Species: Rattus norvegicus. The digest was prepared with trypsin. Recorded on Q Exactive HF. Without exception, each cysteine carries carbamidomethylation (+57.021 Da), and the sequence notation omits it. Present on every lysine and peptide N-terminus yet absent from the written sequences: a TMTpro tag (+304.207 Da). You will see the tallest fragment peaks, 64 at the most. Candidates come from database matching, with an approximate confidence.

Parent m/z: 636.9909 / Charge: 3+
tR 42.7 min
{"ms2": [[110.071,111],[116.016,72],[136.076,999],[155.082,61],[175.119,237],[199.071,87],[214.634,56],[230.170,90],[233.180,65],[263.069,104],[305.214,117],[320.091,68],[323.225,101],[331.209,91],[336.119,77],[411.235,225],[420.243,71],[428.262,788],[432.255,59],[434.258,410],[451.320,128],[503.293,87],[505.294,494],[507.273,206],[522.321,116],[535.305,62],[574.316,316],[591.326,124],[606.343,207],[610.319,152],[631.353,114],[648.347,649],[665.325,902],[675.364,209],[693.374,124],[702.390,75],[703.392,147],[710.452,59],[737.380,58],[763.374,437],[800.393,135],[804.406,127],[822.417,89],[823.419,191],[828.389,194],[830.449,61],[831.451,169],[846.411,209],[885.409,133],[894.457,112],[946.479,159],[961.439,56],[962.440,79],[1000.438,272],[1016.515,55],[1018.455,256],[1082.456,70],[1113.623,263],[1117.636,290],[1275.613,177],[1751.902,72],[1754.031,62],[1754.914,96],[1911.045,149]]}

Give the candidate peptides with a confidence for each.
ETASEAADGAAQASGLR
Match confidence: 99%

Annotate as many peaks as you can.
434.258 -> b1 | 175.119 -> y1 | 675.364 -> b4-18 | 606.343 -> b3 | 946.479 -> b7-18 | 804.406 -> b5-18 | 693.374 -> b4 | 305.214 -> tag ion | 631.353 -> y6 | 822.417 -> b5 | 503.293 -> y5 | 702.390 -> y7 | 535.305 -> b2 | 830.449 -> y9 | 432.255 -> y4 | 1016.515 -> y11

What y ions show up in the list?
y1, y4, y5, y6, y7, y9 and y11.